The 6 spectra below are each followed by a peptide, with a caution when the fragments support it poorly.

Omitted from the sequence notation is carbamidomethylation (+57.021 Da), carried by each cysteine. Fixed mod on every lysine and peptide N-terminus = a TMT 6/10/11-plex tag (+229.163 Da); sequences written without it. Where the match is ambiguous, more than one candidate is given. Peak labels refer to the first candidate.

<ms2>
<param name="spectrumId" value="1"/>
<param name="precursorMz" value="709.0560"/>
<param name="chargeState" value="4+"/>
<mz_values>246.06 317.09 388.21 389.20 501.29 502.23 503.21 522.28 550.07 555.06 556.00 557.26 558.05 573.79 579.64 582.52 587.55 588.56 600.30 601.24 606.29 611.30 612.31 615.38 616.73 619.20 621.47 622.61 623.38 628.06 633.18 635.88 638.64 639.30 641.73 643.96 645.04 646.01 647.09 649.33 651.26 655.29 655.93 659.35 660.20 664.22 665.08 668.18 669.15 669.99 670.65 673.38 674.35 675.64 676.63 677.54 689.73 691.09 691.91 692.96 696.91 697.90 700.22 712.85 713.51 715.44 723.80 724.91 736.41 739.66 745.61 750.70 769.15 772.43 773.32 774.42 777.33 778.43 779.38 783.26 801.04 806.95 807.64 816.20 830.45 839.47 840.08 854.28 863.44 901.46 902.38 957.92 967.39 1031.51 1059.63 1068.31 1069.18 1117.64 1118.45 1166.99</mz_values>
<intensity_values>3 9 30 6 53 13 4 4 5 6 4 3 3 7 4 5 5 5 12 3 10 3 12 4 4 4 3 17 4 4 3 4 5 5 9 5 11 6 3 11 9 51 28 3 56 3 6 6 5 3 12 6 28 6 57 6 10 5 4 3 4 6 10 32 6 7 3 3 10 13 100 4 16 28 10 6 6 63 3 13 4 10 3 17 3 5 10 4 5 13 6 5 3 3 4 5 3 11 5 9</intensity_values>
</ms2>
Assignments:
| m/z | ion |
|---|---|
| 246.06 | y2 |
| 317.09 | y3 |
| 388.21 | y4 |
| 389.20 | y4 iso1 |
| 501.29 | y5 |
| 502.23 | y5 iso1 |
| 600.30 | y6 |
| 601.24 | y6 iso1 |
| 645.04 | b15+++ or y13++ |
| 655.29 | b10-H3PO4++ or b16-H3PO4+++ |
| 712.85 | b18-H3PO4+++ |
| 715.44 | y7 |
| 723.80 | b11-H3PO4++ |
| 745.61 | b18+++ or b19-H3PO4+++ |
| 772.43 | y8 |
| 773.32 | y8 iso1 |
| 778.43 | b19+++ |
| 816.20 | b20+++ |
| 839.47 | y16++ |
| 854.28 | b6-H3PO4 |
| 901.46 | y9 |
| 902.38 | y9 iso1 |
| 1068.31 | b18-H3PO4++ |
| 1117.64 | b18++ |
| 1166.99 | b19++ |
Matches:
* S(+79.97)ASTES(+79.97)GFHNHTDTAEGDVIAAAR: less likely, 30%
* SAS(+79.97)TES(+79.97)GFHNHTDTAEGDVIAAAR: less likely, 25%
* SAS(+79.97)TESGFHNHTDT(+79.97)AEGDVIAAAR: less likely, 5%
* S(+79.97)ASTESGFHNHTDT(+79.97)AEGDVIAAAR: less likely, 5%
* something unlisted: less likely, 35%
Localization is not certain.

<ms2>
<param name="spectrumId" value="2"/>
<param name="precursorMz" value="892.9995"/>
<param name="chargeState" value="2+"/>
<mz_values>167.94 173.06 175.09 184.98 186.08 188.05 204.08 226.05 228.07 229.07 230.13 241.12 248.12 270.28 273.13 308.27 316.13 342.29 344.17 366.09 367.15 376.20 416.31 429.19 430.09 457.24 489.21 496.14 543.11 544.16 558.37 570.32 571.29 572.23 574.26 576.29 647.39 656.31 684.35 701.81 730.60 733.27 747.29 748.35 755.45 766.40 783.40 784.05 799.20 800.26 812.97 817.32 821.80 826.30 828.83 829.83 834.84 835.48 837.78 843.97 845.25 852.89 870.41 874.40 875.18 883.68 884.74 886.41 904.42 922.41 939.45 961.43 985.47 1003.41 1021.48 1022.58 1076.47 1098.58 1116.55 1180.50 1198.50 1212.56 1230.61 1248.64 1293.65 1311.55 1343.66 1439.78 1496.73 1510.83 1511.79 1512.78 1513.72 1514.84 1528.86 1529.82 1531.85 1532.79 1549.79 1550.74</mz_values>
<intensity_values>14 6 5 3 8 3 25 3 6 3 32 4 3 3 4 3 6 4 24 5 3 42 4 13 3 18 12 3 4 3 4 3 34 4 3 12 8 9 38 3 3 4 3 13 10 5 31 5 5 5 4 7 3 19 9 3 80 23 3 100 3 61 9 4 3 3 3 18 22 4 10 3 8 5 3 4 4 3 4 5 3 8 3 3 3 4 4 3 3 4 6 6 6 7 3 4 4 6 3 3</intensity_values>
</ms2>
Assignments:
| m/z | ion |
|---|---|
| 316.13 | a1 |
| 344.17 | b1 |
| 376.20 | y1 |
| 429.19 | a2 |
| 457.24 | b2 |
| 489.21 | y2 |
| 558.37 | y3-H2O |
| 571.29 | b3 |
| 572.23 | b3 iso1 |
| 576.29 | y3 |
| 647.39 | y4 |
| 656.31 | a4 |
| 684.35 | b4 |
| 748.35 | y5 |
| 755.45 | a5 |
| 766.40 | b5-NH3 |
| 783.40 | b5 |
| 843.97 | precursor-H3PO4++ |
| 870.41 | b6 |
| 904.42 | y7-H3PO4 |
| 939.45 | b7-H3PO4 |
| 985.47 | y7-NH3 |
| 1116.55 | y9-H3PO4 |
| 1198.50 | b10-H3PO4 |
| 1230.61 | y10-H3PO4 |
| 1343.66 | y11-H3PO4 |
Matches:
* NLNLVSS(+79.97)TASIK: about even, 60%
* NLNLVS(+79.97)STASIK: about even, 40%
Localization is not certain.
Protein match: Rho GTPase-activating protein 35 (ARHGAP35, Q9NRY4)

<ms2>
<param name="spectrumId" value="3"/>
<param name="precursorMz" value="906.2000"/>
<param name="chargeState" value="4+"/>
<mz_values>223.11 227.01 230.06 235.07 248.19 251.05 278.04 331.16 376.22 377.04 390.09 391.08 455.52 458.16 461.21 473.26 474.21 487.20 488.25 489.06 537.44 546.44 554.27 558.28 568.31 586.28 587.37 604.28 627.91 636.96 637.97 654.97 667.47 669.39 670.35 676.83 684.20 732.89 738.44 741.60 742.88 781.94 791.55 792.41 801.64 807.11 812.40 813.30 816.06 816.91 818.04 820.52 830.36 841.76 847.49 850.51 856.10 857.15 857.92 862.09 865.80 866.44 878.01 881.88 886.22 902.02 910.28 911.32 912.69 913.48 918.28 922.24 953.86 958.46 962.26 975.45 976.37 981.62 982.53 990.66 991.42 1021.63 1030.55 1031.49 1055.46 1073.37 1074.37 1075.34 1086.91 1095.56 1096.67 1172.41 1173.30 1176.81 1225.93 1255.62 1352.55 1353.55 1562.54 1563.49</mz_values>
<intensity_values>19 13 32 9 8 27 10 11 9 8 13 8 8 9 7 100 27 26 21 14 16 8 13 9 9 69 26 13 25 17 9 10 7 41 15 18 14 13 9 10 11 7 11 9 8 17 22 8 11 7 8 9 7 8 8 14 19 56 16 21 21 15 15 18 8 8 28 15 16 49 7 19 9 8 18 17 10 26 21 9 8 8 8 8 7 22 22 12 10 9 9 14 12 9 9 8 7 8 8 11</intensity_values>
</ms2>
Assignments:
| m/z | ion |
|---|---|
| 331.16 | b1 |
| 376.22 | y1 |
| 473.26 | y2 |
| 474.21 | y2 iso1 |
| 487.20 | b3-H3PO4 |
| 586.28 | b4-H3PO4 |
| 587.37 | b4-H3PO4 iso1 |
| 669.39 | y4 |
| 670.35 | y4 iso1 |
| 684.20 | b4 |
| 738.44 | y5-H3PO4 |
| 781.94 | b11++ |
| 791.55 | y12++ |
| 801.64 | b12-H3PO4++ |
| 807.11 | y13-H3PO4++ |
| 812.40 | b6-H3PO4 |
| 813.30 | b6-H3PO4 iso1 |
| 850.51 | b12++ or y20+++ |
| 856.10 | y13++ |
| 881.88 | precursor-H3PO4++++ |
| 910.28 | b6 |
| 911.32 | b6 iso1 |
| 913.48 | y15-H3PO4++ |
| 962.26 | y15++ |
| 975.45 | b7-H3PO4 or y6-NH3 |
| 981.62 | y16-H3PO4++ |
| 1030.55 | y16++ |
| 1031.49 | y7-H2O |
| 1055.46 | b7-H2O |
| 1073.37 | b7 |
| 1086.91 | y17++ or b17-H3PO4++ |
| 1172.41 | b8 |
| 1173.30 | b8 iso1 |
| 1176.81 | y19-H3PO4++ |
| 1352.55 | y10 |
| 1562.54 | b11 |
Matches:
* TSS(+79.97)VPEYVYNLHLVENDFVGGRS(+79.97)PVPK: about even, 55%
* TS(+79.97)SVPEYVYNLHLVENDFVGGRS(+79.97)PVPK: about even, 40%
Localization is not certain.
Protein match: Plakophilin-2 (PKP2, Q99959)

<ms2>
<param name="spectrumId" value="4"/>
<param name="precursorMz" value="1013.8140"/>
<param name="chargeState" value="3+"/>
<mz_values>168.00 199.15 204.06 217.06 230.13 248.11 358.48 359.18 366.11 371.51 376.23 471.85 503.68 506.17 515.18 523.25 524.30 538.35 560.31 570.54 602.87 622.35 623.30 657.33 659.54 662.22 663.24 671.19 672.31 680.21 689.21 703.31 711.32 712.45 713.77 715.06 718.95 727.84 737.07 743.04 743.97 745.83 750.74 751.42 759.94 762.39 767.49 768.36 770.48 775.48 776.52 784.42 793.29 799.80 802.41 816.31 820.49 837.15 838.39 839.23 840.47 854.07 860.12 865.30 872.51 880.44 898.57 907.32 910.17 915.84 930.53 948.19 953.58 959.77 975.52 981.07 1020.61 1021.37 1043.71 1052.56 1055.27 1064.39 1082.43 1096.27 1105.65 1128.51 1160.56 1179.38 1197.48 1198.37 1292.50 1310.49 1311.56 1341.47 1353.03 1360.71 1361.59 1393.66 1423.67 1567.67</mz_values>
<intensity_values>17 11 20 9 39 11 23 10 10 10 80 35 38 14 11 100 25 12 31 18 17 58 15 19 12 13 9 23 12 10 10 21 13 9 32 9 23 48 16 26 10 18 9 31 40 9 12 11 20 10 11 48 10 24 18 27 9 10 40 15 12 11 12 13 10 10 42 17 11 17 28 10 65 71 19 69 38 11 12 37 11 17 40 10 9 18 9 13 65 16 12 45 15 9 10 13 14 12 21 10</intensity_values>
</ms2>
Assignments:
| m/z | ion |
|---|---|
| 359.18 | y1-NH3 |
| 376.23 | y1 |
| 503.68 | b7++ |
| 523.25 | y2 |
| 524.30 | y2 iso1 |
| 538.35 | b8-H3PO4++ |
| 560.31 | b3 |
| 602.87 | b9-H3PO4++ |
| 622.35 | y3 |
| 623.30 | y3 iso1 |
| 657.33 | b4 |
| 680.21 | b10++ |
| 703.31 | b12-H3PO4++ |
| 751.42 | y4 |
| 759.94 | b13-H3PO4++ |
| 799.80 | b13-H2O++ |
| 816.31 | b14-H3PO4++ |
| 838.39 | y5 |
| 839.23 | y5 iso1 |
| 865.30 | b14++ |
| 930.53 | b16-H3PO4++ |
| 953.58 | y6 |
| 981.07 | precursor-H3PO4+++ |
| 1052.56 | b18-H3PO4++ |
| 1082.43 | y7 |
| 1160.56 | b20-H3PO4++ |
| 1197.48 | y8 |
| 1198.37 | y8 iso1 |
| 1310.49 | y9 |
| 1311.56 | y9 iso1 |
| 1341.47 | b10-H2O |
| 1423.67 | y10 |
Matches:
* SSRPSM(+15.99)DS(+79.97)EGGSLLLDEDSEVFK: highly likely, 85%
* something unlisted: less likely, 15%
Modified residues: oxidation on M6 and phosphorylation on S8; Protein match: PDZ and LIM domain protein 2 (PDLIM2, Q96JY6)

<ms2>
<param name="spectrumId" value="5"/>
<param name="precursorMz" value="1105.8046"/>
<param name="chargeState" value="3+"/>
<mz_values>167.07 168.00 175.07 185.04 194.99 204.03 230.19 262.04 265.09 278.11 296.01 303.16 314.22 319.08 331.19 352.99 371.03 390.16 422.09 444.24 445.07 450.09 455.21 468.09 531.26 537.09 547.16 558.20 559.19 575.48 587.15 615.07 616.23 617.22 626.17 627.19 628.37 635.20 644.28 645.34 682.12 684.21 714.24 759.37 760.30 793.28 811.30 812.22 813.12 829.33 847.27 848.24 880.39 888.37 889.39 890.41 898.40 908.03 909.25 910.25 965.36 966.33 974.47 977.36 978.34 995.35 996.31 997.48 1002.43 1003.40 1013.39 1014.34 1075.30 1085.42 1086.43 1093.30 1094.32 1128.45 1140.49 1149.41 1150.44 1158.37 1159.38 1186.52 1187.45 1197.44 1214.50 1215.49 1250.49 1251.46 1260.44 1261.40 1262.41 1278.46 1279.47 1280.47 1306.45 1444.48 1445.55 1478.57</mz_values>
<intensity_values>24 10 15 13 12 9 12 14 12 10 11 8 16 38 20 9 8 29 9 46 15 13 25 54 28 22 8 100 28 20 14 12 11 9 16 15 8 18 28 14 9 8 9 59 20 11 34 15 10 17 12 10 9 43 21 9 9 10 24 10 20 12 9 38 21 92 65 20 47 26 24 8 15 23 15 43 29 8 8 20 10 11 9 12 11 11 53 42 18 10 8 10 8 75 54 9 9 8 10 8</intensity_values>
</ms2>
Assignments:
| m/z | ion |
|---|---|
| 175.07 | y1 |
| 262.04 | y2 |
| 303.16 | a1 |
| 319.08 | y3 |
| 331.19 | b1 |
| 390.16 | y4 |
| 444.24 | b2 |
| 445.07 | b2 iso1 |
| 455.21 | y9++ |
| 531.26 | b3 |
| 547.16 | y11++ |
| 558.20 | y6 |
| 559.19 | y6 iso1 |
| 644.28 | b4 |
| 714.24 | y8-H3PO4 |
| 759.37 | b5 |
| 760.30 | b5 iso1 |
| 811.30 | y9-H3PO4 |
| 812.22 | y8 |
| 813.12 | y8 iso1 |
| 888.37 | b6 |
| 889.39 | b6 iso1 |
| 898.40 | y10-H3PO4 |
| 908.03 | b15-H3PO4++ |
| 909.25 | y9 |
| 910.25 | y9 iso1 |
| 974.47 | a7 |
| 995.35 | y11-H3PO4 |
| 996.31 | y10 |
| 997.48 | y10 iso1 |
| 1002.43 | b7 |
| 1003.40 | b7 iso1 |
| 1093.30 | y11 |
| 1094.32 | y11 iso1 |
| 1149.41 | b8 |
| 1150.44 | b8 iso1 |
| 1158.37 | y12-H3PO4 |
| 1159.38 | y12-H3PO4 iso1 |
| 1214.50 | y22++ |
| 1250.49 | a9 |
| 1260.44 | b9-H2O |
| 1278.46 | b9 |
| 1279.47 | b9 iso1 |
| 1478.57 | b26-H3PO4++ |
Matches:
* TISIDENM(+15.99)EPS(+79.97)PTGDFYPSPS(+79.97)SPAAGSR: about even, 45%
* TISIDENM(+15.99)EPS(+79.97)PTGDFYPSPSS(+79.97)PAAGSR: less likely, 35%
* TISIDENM(+15.99)EPS(+79.97)PTGDFYPS(+79.97)PSSPAAGSR: less likely, 5%
* something unlisted: less likely, 15%
Localization is not certain.
Protein match: Nuclear factor 1 B-type (NFIB, O00712)

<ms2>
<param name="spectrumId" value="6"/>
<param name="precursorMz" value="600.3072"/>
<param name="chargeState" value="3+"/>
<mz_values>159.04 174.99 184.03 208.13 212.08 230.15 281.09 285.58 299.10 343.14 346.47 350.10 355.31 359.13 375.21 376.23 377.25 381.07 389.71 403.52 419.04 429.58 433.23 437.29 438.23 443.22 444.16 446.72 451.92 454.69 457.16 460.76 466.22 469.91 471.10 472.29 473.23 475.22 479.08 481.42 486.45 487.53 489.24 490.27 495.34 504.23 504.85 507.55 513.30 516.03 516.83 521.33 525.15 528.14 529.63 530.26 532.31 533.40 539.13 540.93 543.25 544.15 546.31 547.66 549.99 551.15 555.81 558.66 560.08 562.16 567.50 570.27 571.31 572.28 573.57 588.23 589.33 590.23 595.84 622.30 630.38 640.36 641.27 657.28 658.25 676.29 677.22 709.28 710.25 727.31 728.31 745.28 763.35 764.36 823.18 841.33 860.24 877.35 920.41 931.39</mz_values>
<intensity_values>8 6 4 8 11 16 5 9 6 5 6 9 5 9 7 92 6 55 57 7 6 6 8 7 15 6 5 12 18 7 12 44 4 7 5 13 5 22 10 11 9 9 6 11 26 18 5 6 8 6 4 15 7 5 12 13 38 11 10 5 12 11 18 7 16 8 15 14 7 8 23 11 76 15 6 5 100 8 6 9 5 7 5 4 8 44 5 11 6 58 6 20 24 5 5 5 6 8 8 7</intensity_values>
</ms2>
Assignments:
| m/z | ion |
|---|---|
| 343.14 | b1 |
| 376.23 | y1 |
| 377.25 | y1 iso1 |
| 457.16 | b2 |
| 475.22 | y2 |
| 513.30 | b8-H3PO4++ |
| 532.31 | y3 |
| 533.40 | y3 iso1 |
| 543.25 | a3 |
| 571.31 | b3 or y9++ |
| 589.33 | y4 |
| 590.23 | y4 iso1 |
| 640.36 | b4-H2O |
| 658.25 | b4 |
| 676.29 | y5 |
| 677.22 | y5 iso1 |
| 727.31 | b5-H3PO4 |
| 728.31 | b5-H3PO4 iso1 |
| 763.35 | y6 |
| 764.36 | y6 iso1 |
| 877.35 | y7 |
Matches:
* LNNSS(+79.97)PNSSGGVK: highly likely, 90%
* LNNS(+79.97)SPNSSGGVK: less likely, 5%
Localization is not certain.
Modified residues: phosphorylation on S5; Protein match: RNA polymerase II elongation factor ELL2 (ELL2, O00472)

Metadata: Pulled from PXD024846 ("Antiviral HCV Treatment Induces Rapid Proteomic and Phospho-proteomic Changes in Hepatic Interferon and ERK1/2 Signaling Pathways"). The sample under study is from Homo sapiens. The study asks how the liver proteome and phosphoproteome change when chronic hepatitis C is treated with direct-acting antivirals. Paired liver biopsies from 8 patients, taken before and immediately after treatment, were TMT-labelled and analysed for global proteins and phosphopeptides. Instrument = Orbitrap Fusion. Fragment masses are of low resolution, good to about 0.5 m/z.